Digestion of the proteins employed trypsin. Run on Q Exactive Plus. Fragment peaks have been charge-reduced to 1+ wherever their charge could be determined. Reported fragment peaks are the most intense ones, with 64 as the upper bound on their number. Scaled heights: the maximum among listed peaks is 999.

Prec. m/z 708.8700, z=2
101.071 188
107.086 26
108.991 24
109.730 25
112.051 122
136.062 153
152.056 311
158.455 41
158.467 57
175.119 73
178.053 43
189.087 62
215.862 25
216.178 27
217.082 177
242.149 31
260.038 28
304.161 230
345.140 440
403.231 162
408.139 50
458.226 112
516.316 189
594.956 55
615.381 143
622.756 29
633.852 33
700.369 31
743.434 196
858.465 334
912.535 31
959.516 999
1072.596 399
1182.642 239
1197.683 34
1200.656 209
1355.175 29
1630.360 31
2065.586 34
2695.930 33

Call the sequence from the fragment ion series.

The precursor at m/z 708.8700, charge 2+, has a neutral mass of 1415.725 Da.

y ions, from the C-terminus, starting at water plus a proton (19.018):
y1 175.119: +156.101 = R
y2 304.161: +129.042 = E
y3 403.231: +99.070 = V
y4 516.316: +113.085 = L/I
y5 615.381: +99.065 = V
y6 743.434: +128.053 = Q
y7 858.465: +115.031 = D
y8 959.516: +101.051 = T
y9 1072.596: +113.080 = L/I
y10 1200.656: +128.060 = Q
What remains between the final y ion and the whole peptide (MH+)? 216.08 = a gap (could be D + T, or E + S, in either order)

b ladder, read from the N-terminal end, beginning with a proton (1.007):
b2 217.082: +216.075 = a gap (could be D + T, or E + S, in either order)
b3 345.140: +128.058 = Q
b4 458.226: +113.086 = L/I

Sequence with mass gaps: <gap 216.075>QLTDQVLVER. Read L as L or I.

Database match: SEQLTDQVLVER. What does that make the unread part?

- SE: calculated 216.075, observed 216.075
Calculated mass 1415.726 Da; observed 1415.725 Da.

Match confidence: firm
Identified fragments: 175.119 = y1, 304.161 = y2, 403.231 = y3, 516.316 = y4, 615.381 = y5, 743.434 = y6, 858.465 = y7, 959.516 = y8, 1072.596 = y9, 1200.656 = y10, 217.082 = b2, 345.140 = b3, 458.226 = b4, 1182.642 = y10-H2O, 189.087 = a2, 242.149 = int QL, 101.071 = Q immonium